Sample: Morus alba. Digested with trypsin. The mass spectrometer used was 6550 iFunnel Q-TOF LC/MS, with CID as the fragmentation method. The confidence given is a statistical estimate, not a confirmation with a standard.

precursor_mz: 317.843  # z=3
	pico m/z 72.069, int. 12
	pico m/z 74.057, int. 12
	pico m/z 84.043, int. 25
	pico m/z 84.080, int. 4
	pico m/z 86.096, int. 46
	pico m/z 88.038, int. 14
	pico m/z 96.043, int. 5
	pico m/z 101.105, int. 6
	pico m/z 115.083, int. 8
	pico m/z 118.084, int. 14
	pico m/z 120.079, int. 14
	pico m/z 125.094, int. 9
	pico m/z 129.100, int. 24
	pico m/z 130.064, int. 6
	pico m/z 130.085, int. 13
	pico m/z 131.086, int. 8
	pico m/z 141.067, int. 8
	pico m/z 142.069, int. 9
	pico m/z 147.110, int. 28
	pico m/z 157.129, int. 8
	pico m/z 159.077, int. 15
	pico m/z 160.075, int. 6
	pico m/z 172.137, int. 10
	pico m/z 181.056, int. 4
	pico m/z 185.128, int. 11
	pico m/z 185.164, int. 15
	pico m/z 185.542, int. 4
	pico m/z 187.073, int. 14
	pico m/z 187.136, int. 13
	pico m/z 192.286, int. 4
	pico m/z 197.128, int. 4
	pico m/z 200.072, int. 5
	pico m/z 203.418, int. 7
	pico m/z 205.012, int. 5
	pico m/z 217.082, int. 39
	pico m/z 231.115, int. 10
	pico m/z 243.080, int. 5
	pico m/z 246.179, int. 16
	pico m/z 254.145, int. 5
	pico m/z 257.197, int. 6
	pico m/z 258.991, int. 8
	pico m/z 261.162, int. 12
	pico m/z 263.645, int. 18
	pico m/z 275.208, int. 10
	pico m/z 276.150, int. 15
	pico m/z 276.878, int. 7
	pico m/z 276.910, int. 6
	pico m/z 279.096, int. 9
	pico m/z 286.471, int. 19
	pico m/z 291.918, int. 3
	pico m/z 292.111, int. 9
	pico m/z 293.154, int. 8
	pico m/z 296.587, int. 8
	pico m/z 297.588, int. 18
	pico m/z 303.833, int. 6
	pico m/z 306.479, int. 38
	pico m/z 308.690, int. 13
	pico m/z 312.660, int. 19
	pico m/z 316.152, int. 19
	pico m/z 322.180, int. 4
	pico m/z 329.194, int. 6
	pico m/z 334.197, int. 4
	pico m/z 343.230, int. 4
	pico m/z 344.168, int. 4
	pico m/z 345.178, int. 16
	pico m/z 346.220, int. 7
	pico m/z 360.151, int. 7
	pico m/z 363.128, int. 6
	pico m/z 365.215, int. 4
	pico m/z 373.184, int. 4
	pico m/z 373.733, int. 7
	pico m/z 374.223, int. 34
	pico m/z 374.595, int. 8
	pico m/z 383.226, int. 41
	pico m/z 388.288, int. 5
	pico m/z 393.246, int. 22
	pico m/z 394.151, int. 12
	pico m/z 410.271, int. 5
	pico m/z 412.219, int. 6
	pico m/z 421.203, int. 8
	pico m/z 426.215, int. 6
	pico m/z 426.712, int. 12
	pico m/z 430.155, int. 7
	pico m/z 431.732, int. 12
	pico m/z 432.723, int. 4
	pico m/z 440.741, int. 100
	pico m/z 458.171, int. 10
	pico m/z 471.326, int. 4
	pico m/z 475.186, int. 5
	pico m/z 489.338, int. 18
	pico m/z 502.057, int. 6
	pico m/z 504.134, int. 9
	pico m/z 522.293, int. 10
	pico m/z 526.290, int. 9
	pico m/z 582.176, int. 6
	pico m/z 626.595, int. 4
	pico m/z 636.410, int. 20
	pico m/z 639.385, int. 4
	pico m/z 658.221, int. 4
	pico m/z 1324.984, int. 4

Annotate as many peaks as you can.
* 84.043 = imm E-H2O
* 84.080 = imm K-NH3
* 86.096 = imm L/I
* 88.038 = imm D
* 101.105 = imm K
* 120.079 = imm F
* 130.085 = y1-NH3
* 147.110 = y1
* 159.077 = a2
* 187.073 = b2
* 257.197 = y2-H2O
* 275.208 = y2
* 343.230 = TLK internal
* 374.223 = y6-H2O 2+
* 383.226 = y6 2+
* 388.288 = y3
* 431.732 = y7-H2O 2+
* 440.741 = y7 2+
* 471.326 = y4-H2O
* 489.338 = y4
* 636.410 = y5

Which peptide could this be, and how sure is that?
ADEFTLKK (confident)

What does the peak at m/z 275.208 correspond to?
The ion y2 gives the peak at m/z 275.208; it corresponds to the last 2 residues (KK), charge 1+.

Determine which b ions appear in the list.
b2.